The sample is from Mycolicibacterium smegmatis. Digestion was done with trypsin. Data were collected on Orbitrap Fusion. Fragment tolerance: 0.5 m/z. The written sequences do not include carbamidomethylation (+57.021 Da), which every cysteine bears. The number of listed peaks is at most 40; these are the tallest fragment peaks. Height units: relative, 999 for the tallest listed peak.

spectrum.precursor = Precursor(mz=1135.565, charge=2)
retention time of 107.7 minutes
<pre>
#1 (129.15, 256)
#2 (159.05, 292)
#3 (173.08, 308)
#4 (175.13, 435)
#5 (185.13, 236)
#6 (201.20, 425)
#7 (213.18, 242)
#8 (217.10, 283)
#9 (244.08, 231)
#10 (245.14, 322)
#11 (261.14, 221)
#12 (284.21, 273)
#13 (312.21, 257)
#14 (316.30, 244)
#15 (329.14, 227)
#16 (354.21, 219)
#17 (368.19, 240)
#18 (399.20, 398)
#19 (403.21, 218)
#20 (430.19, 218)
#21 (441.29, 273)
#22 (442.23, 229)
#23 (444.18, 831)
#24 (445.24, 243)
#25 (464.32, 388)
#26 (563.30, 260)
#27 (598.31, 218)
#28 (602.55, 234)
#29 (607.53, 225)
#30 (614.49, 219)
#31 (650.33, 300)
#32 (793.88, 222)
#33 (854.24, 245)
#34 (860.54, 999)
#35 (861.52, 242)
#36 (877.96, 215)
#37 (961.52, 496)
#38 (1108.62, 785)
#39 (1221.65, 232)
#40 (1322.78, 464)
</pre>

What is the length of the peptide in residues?
Peptide length = 21 residues.

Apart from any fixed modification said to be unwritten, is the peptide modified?
No modification to report.

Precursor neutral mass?
Take the m/z, subtract 1.00728, multiply what remains by 2, and you get 2269.115 Da.

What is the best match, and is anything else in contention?
TDSLDTSLDTLFTPLSVGTMR [0.99]

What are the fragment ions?
860.54	y8
1108.62	y10
961.52	y9
1322.78	y12
175.13	y1
399.20	b4-H2O
464.32	y4
650.33	y6
217.10	b2
563.30	y5
861.52	y8 isotope
602.55	y11-H2O++
1221.65	y11

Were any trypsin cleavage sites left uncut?
No site was missed.

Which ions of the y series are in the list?
y1, y4, y5, y6, y8, y9, y10, y11 and y12.